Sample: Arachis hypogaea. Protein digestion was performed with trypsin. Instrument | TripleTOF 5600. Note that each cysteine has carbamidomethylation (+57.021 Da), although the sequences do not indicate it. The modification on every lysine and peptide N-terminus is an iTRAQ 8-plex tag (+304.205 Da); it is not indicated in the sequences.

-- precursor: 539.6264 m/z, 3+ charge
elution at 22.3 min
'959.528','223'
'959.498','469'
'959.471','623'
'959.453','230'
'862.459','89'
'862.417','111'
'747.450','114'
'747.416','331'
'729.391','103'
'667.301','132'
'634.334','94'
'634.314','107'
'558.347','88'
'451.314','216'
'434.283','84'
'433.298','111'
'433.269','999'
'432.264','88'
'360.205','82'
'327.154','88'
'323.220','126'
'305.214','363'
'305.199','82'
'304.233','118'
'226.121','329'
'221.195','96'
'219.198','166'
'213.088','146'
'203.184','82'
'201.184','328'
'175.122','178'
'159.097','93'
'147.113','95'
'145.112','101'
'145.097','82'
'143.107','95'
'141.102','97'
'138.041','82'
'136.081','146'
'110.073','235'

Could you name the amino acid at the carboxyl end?
Arginine, i.e. R.

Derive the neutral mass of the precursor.
1615.857 Da, obtained as 3 × (m/z − 1.00728).

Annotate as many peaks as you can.
- 175.122: y_1
- 634.334: y_5
- 747.416: y_6
- 862.459: y_7
- 959.498: y_8
- 433.269: b_1
- 729.391: y_6-H2O
- 305.214: tag ion

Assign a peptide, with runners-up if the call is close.
#1 QPQPDISSVWR - confident

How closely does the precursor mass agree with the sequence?
Calculated m/z 539.6281 implies an error of -3.2 ppm.